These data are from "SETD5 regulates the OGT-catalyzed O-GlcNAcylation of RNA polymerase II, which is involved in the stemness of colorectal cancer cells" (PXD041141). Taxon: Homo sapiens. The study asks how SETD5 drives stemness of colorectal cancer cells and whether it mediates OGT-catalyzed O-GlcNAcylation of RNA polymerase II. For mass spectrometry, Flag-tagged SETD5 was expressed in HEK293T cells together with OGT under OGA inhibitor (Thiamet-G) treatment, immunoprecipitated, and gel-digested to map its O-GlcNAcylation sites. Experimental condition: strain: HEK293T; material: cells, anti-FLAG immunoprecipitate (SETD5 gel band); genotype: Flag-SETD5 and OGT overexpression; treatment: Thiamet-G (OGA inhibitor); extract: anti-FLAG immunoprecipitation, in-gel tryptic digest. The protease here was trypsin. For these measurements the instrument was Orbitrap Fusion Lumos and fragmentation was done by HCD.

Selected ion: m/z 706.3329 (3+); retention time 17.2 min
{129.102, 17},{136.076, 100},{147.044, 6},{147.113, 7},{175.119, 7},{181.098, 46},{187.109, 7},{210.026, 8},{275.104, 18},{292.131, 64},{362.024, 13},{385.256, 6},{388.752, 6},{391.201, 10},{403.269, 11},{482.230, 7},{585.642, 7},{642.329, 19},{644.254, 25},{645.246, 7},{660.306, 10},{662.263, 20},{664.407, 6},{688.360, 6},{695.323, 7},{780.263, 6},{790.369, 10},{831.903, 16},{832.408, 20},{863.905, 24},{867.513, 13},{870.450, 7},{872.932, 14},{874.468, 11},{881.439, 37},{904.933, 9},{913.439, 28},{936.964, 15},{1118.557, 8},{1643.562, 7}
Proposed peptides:
- YQVFM(ox)LHSNM(ox)QTSDQKK - highly likely
Modified residues: oxidation on M5 and oxidation on M10; Elemental formula: C90H141N25O30S2; Monoisotopic mass: 2115.9718 Da; Precursor error: +2.4 ppm; Share of listed intensity explained: 61%; Cleavages seen: 6 of 16; Neutral mass: 2115.977 Da; Stretches of unproven order: Y1-Q2, M5-L6, H7-D14, Q15-K16
Annotated peaks: 136.076 (imm. Y) | 292.131 (b2) | 881.439 (y15-CH4SO 2+) | 913.439 (y15 2+) | 863.905 (y14 2+) | 832.408 (y14-CH4SO 2+ M+1) | 275.104 (b2-NH3) | 129.102 (y1-H2O) | 831.903 (y14-CH4SO 2+) | 403.269 (y3) | 391.201 (b3) | 790.369 (y13 2+) | 660.306 (y11 2+) | 904.933 (y15-NH3 2+) | 1118.557 (y10-CH4SO) | 147.113 (y1) | 482.230 (y8-H2O 2+) | 688.360 (y6-H2O) | 385.256 (y3-H2O)